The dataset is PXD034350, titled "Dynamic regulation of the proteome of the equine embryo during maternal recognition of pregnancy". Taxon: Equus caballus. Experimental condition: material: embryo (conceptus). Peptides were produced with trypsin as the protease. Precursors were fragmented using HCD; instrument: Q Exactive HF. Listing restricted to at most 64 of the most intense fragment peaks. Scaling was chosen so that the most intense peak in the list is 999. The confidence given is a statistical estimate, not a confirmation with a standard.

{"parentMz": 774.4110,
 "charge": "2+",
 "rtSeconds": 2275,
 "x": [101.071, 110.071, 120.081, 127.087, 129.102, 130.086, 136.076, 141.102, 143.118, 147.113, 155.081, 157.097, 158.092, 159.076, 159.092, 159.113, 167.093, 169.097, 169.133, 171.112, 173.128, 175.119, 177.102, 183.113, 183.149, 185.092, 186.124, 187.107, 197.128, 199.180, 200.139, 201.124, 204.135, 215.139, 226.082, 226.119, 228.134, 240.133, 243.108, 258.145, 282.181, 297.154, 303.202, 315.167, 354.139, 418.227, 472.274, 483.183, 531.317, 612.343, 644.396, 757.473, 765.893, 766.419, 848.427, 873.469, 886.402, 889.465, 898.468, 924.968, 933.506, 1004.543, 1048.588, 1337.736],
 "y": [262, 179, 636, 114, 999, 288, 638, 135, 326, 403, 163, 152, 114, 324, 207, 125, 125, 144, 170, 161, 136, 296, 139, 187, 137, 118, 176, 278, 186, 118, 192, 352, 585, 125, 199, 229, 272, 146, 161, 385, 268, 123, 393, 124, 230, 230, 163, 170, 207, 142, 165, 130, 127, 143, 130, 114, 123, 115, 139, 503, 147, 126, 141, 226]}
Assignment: QNQEYQLLLDVK[+57.0215]
Confidence: 25%
Runners-up: something unlisted (75%)
Measured neutral mass: 1546.807 Da
Ions assigned: {"204.135": "y1", "303.202": "y2", "418.227": "y3", "531.317": "y4", "644.396": "y5", "757.473": "y6", "1048.588": "y8", "243.108": "b2", "186.124": "y1-H2O", "187.107": "y1-NH3", "226.082": "b2-NH3", "354.139": "b3-NH3", "483.183": "b4-NH3", "886.402": "b7-H2O", "101.071": "a1", "765.893": "precursor-NH3 2+", "136.076": "Y immonium"}